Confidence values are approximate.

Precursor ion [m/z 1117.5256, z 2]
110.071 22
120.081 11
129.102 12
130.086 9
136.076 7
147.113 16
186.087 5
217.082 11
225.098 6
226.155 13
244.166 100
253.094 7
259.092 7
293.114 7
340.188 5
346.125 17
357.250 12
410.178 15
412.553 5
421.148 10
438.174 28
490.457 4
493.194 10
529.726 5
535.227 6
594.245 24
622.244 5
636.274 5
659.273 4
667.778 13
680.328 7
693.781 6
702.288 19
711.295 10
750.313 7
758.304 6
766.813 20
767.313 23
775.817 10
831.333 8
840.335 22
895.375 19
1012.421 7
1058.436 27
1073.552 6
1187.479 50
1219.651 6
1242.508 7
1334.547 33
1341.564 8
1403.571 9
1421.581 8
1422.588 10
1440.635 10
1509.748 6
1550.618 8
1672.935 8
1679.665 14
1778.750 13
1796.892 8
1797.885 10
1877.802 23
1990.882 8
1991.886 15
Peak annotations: 147.113 is y1 +K, 244.166 is y2 +P, 357.250 is y3 +I, 1796.892 is y16, 186.087 is b2 +NA, 438.174 is b4 +DH, 535.227 is b5 +P, 636.274 is b6 +T, 767.313 is b7 +M, 895.375 is b9 +GA, 1058.436 is b10 +Y, 529.726 is b10^2, 1187.479 is b11 +E, 594.245 is b11^2, 1334.547 is b12 +F, 667.778 is b12^2, 1421.581 is b13 +S, 711.295 is b13^2, 1550.618 is b14 +E, 775.817 is b14^2, 1679.665 is b15 +E, 840.335 is b15^2, 1778.750 is b16 +V, 1877.802 is b17 +V, 1990.882 is b18 +I, 129.102 is y1-H2O, 130.086 is y1-NH3, 226.155 is y2-H2O, 421.148 is b4-NH3, 1403.571 is b13-H2O, 702.288 is b13-H2O^2, 766.813 is b14-H2O^2, 831.333 is b15-H2O^2, 410.178 is a4, 217.082 is internal SE, 225.098 is internal DH-CO, 253.094 is internal DH, 259.092 is internal EE, 293.114 is internal YE, 346.125 is internal SEE, 493.194 is internal EFSE, 110.071 is H immonium, 120.081 is F immonium, 136.076 is Y immonium, 1422.588 is b13 13C, 1797.885 is y16 13C, 1991.886 is b18 13C
Putative peptide: NADHPTMGAYEFSEEVVIPK
Posterior probability: 0.99
Matched intensity: 88% | Backbone bonds with an ion: 16 of 19

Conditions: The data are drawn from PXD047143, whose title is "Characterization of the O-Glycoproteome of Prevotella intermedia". This sample is of Prevotella intermedia ATCC 25611 = DSM 20706 origin. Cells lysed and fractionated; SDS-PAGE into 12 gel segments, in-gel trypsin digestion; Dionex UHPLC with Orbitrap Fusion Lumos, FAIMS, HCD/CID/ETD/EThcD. Conditions of this sample: strain: ATCC 25611. The protease used was trypsin. Mass spectrometer: Orbitrap Fusion Lumos.